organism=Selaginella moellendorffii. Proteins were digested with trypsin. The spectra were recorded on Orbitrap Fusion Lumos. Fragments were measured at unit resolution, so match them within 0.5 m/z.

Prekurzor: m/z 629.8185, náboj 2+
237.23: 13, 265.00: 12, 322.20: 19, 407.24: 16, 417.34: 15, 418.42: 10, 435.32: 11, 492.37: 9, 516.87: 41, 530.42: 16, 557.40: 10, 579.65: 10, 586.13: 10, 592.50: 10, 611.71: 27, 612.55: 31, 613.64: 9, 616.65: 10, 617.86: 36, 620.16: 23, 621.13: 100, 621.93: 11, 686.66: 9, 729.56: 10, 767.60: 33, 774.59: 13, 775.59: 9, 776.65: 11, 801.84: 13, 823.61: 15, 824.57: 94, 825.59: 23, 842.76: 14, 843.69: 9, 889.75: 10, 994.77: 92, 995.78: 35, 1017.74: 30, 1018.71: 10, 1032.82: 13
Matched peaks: 767.60 -> y_7; 824.57 -> y_8; 994.77 -> y_10; 579.65 -> y_11^2; 322.20 -> b_3; 435.32 -> b_4; 492.37 -> b_5; 823.61 -> b_8; 417.34 -> b_4-H2O; 237.23 -> a_2; 407.24 -> a_4; 621.13 -> p-H2O^2; 825.59 -> y_8 isotope; 995.78 -> y_10 isotope
Match: TYGLGPYATSTK
Conf.: 99%
Mods: none
Error: -1.3 ppm
Matched intensity: 54%
Precursor neutral mass: 1257.622 Da
Order taken from the database: P6-A8, T9-K12